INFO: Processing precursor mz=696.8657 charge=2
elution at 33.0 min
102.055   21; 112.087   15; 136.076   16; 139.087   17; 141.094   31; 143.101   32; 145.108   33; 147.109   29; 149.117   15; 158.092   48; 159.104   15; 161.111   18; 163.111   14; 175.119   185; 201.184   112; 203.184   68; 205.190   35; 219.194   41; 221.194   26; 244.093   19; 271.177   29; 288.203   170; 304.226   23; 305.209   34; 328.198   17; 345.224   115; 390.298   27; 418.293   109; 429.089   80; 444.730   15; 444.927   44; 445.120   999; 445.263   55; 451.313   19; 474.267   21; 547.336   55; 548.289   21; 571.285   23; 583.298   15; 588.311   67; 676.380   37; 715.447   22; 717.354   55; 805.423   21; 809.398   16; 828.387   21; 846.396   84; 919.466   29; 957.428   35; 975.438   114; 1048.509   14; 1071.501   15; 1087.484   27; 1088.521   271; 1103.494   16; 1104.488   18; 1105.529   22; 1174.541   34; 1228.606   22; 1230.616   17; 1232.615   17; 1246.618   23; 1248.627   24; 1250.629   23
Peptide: (itraq8)-LEEENEGLR (0.99)
Modified residues: an iTRAQ 8-plex tag on the N-terminus; Calculated monoisotopic mass: 1391.7199 Da; Share of listed intensity explained: 37%; Stretches of unproven order: none
Labelled peaks: 175.119: y1, 288.203: y2, 345.224: y3, 474.267: y4, 588.311: y5, 717.354: y6, 846.396: y7, 975.438: y8, 418.293: b1, 547.336: b2, 676.380: b3, 805.423: b4, 919.466: b5, 1048.509: b6, 1105.529: b7, 158.092: y1-17, 271.177: y2-17, 328.198: y3-17, 571.285: y5-17, 828.387: y7-18, 957.428: y8-18, 390.298: a1, 244.093: int(EN), 102.055: imm E, 112.087: imm R-17, 305.209: whole tag

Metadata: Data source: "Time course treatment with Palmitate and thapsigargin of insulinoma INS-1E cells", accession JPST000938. Derived from Rattus rattus. Sample conditions: material: INS-1E insulinoma cells; strain: INS-1E. Digestion was done with trypsin. Setup: LTQ Orbitrap Velos, HCD.